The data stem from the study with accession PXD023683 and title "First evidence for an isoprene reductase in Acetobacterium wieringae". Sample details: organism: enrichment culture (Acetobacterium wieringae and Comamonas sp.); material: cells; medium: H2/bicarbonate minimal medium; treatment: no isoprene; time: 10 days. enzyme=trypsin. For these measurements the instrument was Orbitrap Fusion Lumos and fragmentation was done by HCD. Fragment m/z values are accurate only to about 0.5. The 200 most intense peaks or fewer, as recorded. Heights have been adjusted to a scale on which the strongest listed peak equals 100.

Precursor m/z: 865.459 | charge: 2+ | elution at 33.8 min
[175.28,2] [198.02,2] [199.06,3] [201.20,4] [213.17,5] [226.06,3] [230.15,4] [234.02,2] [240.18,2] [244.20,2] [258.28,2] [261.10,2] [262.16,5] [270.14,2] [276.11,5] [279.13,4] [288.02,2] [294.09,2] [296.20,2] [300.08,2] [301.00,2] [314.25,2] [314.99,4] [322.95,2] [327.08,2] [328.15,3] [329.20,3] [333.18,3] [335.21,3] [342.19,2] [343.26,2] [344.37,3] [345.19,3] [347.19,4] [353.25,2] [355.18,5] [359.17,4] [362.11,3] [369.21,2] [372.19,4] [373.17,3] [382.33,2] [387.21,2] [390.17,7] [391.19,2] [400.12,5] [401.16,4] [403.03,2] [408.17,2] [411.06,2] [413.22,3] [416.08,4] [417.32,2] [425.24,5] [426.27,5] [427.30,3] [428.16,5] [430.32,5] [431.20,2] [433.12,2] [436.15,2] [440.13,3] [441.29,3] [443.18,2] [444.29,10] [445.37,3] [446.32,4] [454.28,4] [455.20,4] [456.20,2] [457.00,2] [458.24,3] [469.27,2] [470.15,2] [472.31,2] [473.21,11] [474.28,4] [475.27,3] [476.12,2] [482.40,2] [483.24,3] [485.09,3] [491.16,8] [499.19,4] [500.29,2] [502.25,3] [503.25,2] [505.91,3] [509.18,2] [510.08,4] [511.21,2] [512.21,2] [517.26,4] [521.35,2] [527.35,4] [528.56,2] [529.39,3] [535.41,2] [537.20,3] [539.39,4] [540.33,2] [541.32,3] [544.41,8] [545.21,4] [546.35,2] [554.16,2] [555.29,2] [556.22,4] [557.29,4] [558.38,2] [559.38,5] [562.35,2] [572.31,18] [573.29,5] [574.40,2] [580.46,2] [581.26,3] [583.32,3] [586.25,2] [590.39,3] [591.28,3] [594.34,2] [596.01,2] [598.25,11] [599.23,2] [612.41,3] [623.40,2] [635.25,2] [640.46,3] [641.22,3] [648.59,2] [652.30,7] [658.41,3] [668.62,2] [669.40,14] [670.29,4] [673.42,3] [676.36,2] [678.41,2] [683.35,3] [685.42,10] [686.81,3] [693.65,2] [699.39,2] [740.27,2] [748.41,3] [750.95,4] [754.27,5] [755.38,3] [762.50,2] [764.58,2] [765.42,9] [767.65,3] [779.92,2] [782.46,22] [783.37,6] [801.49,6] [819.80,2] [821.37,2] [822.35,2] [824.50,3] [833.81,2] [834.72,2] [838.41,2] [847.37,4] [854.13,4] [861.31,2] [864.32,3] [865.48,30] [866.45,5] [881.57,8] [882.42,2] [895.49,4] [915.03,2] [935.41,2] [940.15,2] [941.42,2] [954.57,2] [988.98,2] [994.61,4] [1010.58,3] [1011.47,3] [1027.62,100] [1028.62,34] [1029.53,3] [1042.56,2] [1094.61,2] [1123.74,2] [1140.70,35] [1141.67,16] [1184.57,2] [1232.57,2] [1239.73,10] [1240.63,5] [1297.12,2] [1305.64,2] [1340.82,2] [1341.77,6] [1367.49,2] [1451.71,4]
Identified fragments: 430.32 = y4; 559.38 = y5 +E; 673.42 = y6 +N; 801.49 = y7 +Q; 1027.62 = y9 +PE; 1140.70 = y10 +I; 1239.73 = y11 +V; 262.16 = b3 +GGF; 390.17 = b4 +Q; 491.16 = b5 +T; 590.39 = b6 +V; 541.32 = y5-H2O; 1010.58 = y9-NH3; 244.20 = b3-H2O; 372.19 = b4-H2O; 473.21 = b5-H2O; 572.31 = b6-H2O; 685.42 = b7-H2O; 782.46 = b8-H2O; 391.19 = b4 isotope; 431.20 = y4 isotope; 1028.62 = y9 isotope; 1141.67 = y10 isotope; 1240.63 = y11 isotope
Interpretation: GGFQTVIPEQNEAIVK
Conf.: high
Intensity explained: 37%; Backbone bonds with an ion: 9 of 15; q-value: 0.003; Neutral mass: 1728.903 Da